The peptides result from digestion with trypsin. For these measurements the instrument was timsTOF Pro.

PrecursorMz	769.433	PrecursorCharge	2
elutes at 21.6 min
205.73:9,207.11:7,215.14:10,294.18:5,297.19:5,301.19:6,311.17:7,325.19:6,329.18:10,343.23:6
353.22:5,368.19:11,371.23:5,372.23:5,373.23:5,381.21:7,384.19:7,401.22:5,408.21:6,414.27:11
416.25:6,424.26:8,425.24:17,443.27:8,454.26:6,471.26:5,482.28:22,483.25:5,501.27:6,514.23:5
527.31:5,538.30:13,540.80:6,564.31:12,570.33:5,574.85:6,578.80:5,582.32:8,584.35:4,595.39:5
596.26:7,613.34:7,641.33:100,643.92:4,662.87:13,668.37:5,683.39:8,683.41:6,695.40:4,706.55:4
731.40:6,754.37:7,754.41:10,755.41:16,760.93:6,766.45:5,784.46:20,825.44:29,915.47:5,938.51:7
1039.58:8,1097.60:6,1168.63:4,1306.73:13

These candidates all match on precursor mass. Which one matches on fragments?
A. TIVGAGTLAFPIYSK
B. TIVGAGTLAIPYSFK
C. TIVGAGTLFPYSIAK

B
The b and y ions that match come to 6 for A, 9 for B and 4 for C.

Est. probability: 99%
Labelled peaks: 215.14: b_2; 294.18: y_2; 343.23: a_4; 353.22: b_4-H2O; 371.23: b_4; 381.21: y_3; 424.26: b_5-H2O; 582.32: b_7-H2O; 641.33: y_5; 695.40: b_8-H2O; 754.41: y_6; 760.93: prec-NH3 2+; 766.45: b_9-H2O; 784.46: b_9; 825.44: y_7; 938.51: y_8; 1039.58: y_9; 1306.73: y_13-NH3